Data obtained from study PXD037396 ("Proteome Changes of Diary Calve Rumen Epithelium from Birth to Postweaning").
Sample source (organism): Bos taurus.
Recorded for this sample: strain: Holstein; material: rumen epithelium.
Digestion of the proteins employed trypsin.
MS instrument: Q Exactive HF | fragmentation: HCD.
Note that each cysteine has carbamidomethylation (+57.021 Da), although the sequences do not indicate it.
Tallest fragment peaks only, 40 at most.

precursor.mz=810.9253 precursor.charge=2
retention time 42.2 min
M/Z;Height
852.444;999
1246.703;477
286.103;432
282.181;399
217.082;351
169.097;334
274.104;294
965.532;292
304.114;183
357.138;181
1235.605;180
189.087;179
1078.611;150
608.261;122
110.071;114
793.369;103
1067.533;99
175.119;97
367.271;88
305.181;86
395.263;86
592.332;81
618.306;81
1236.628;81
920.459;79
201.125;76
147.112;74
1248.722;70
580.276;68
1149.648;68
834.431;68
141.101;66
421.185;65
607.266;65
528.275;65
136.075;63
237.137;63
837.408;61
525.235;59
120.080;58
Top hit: SESAPALLPYSSLSAK (0.99)
PTMs: none | Chemical formula: C72H117N17O25 | Monoisotopic mass: 1619.8407 Da | Precursor error: -2.8 ppm | Matched intensity: 72% | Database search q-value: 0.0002 | Taxon: Bos taurus | Neutral mass: 1619.836 Da | Stretches of unproven order: S1-E2, P9-Y10, S11-L13, S14-A15
Fragment assignments: 136.075 immonium Y, 141.101 internal AP-CO, 147.112 y1, 169.097 internal AP, 189.087 a2, 201.125 y2-NH3, 217.082 b2, 282.181 internal PAL, 286.103 b3-H2O, 304.114 b3, 305.181 y3, 357.138 b4-H2O, 395.263 internal PALL, 525.235 b6-H2O, 592.332 y6, 834.431 y8-H2O, 852.444 y8, 965.532 y9, 1078.611 y10, 1149.648 y11, 1246.703 y12